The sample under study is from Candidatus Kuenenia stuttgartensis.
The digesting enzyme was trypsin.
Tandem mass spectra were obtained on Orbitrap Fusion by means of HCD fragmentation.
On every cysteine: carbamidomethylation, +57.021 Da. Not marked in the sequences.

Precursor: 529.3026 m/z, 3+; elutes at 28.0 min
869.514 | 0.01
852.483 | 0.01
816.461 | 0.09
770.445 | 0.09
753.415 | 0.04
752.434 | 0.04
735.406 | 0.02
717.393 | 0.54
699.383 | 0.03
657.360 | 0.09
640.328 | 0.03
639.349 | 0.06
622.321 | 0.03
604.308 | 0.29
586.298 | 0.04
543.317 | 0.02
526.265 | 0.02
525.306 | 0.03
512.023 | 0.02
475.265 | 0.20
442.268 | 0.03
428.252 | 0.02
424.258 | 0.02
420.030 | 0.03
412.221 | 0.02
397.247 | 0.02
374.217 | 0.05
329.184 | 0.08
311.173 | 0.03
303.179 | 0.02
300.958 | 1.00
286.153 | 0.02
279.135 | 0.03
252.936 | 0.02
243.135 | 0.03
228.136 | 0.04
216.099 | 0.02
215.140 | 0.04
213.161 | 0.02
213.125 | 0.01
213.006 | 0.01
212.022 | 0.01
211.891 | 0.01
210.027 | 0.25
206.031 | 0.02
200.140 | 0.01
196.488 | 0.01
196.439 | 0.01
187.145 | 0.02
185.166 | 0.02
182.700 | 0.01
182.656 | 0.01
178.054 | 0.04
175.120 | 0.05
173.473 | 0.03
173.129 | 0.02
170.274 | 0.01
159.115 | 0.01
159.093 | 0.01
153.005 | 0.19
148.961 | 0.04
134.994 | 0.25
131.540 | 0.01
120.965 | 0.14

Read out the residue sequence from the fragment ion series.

For precursor m/z 529.3026 and charge 3+: neutral mass 1584.886 Da.

y series, read from the C-terminus, beginning at water plus a proton (19.018):
y1 175.120: +156.102 = R
y2 303.179: +128.059 = Q
y3 374.217: +71.038 = A
y4 475.265: +101.048 = T
y5 604.308: +129.043 = E
y6 717.393: +113.085 = L/I
y7 816.461: +99.068 = V
Last y ion to whole peptide (MH+): 769.43 = a gap, not read here

b ions, from the N-terminus, starting at a proton (1.007):
b2 228.136: +227.129 = a gap that could be A + R, or L/I + N, or Q + V
b3 329.184: +101.048 = T
b4 442.268: +113.084 = L/I
b5 543.317: +101.049 = T
b6 657.360: +114.043 = N
b7 770.445: +113.085 = L/I
b8 869.514: +99.069 = V

Sequence with mass gaps: [227.129 Da]TLTNLVLETAQR. L stands for leucine or isoleucine, which have the same mass.

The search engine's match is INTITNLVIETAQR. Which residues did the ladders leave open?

Gap 227.129 -> IN (227.127)
The whole peptide comes to 1584.884 Da, against 1584.886 measured.

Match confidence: secure, 99%
Peaks accounted for: 175.120 = y1, 185.166 = internal LV-CO, 187.145 = internal TI-CO, 200.140 = a2, 213.161 = internal LV, 215.140 = internal TI, 216.099 = internal NT, 228.136 = b2, 243.135 = internal IE, 286.153 = y2-NH3, 303.179 = y2, 311.173 = b3-H2O, 329.184 = b3, 374.217 = y3, 424.258 = b4-H2O, 428.252 = internal TNLV, 442.268 = b4, 475.265 = y4, 525.306 = b5-H2O, 543.317 = b5, 586.298 = y5-H2O, 604.308 = y5, 639.349 = b6-H2O, 640.328 = b6-NH3, 657.360 = b6, 699.383 = y6-H2O, 717.393 = y6, 752.434 = b7-H2O, 753.415 = b7-NH3, 770.445 = b7, 816.461 = y7, 852.483 = b8-NH3, 869.514 = b8